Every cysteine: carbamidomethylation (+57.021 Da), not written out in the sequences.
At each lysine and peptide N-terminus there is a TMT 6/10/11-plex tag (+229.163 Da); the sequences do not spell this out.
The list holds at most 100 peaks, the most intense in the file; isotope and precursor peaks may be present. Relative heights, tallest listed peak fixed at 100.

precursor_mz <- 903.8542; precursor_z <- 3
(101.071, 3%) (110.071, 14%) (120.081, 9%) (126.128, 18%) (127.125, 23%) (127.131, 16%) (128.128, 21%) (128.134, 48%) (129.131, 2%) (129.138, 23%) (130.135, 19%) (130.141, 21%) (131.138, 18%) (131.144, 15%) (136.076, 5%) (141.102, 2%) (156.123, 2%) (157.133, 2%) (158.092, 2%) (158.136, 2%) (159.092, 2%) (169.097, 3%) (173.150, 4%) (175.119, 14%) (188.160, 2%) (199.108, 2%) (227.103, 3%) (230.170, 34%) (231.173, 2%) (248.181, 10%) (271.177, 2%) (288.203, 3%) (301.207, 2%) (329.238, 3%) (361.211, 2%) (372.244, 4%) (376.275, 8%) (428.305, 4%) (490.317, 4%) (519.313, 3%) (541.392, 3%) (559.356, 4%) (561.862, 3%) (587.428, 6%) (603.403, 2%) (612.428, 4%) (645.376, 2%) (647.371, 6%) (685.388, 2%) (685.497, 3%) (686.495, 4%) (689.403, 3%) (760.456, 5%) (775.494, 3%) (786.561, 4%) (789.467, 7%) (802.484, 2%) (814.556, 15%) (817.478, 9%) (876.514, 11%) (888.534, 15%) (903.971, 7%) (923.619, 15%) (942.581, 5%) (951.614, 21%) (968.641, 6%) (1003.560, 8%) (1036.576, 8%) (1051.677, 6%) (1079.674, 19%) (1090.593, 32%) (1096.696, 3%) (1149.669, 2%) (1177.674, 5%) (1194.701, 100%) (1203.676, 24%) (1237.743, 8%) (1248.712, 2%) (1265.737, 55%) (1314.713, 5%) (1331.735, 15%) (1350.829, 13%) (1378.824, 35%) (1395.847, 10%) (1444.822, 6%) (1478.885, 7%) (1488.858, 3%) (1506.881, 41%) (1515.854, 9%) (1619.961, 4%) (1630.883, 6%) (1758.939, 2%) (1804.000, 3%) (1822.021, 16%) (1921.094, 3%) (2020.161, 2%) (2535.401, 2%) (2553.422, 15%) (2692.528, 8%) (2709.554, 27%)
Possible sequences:
1) KVQHQDALQISDVVMASLLR [99%]
Elemental formula: C113[13C]8H207N31[15N]2O34S | Error: -0.2 ppm | Bonds covered: 17 of 19 | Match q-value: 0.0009 | Species: Homo sapiens
Peak annotations: imm. Q = 101.071, imm. H = 110.071, tag reporter = 126.128, tag reporter = 127.125, tag reporter = 127.131, tag reporter = 128.128, tag reporter = 128.134, tag reporter = 129.131, tag reporter = 129.138, tag reporter = 130.135, tag reporter = 130.141, tag reporter = 131.138, tag reporter = 131.144, y1-NH3 = 158.092, y1 = 175.119, whole tag = 230.170, whole tag isotope = 231.173, y2-NH3 = 271.177, y2 = 288.203, y5 = 559.356, b1 = 587.428, b2 = 686.495, a3 = 786.561, y7 = 789.467, b3 = 814.556, y8 = 888.534, a4 = 923.619, b4 = 951.614, y9 = 1003.560, a5 = 1051.677, b5 = 1079.674, y10 = 1090.593, b6-NH3 = 1177.674, b6 = 1194.701, y11 = 1203.676, a7 = 1237.743, b7-NH3 = 1248.712, b7 = 1265.737, y12-NH3 = 1314.713, y12 = 1331.735, a8 = 1350.829, b8 = 1378.824, y13 = 1444.822, a9 = 1478.885, b9-H2O = 1488.858, b9 = 1506.881, y14 = 1515.854, b10 = 1619.961, y15 = 1630.883, y16 = 1758.939, b12-H2O = 1804.000, b12 = 1822.021, b13 = 1921.094, b14 = 2020.161, precursor = 2709.554

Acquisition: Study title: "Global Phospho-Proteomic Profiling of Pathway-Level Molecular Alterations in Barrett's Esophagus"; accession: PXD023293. Species sampled: Homo sapiens. Cleavage enzyme: trypsin. MS/MS acquired on Q Exactive HF-X. Fragments with a clear isotope pattern were recalculated as singly charged ions.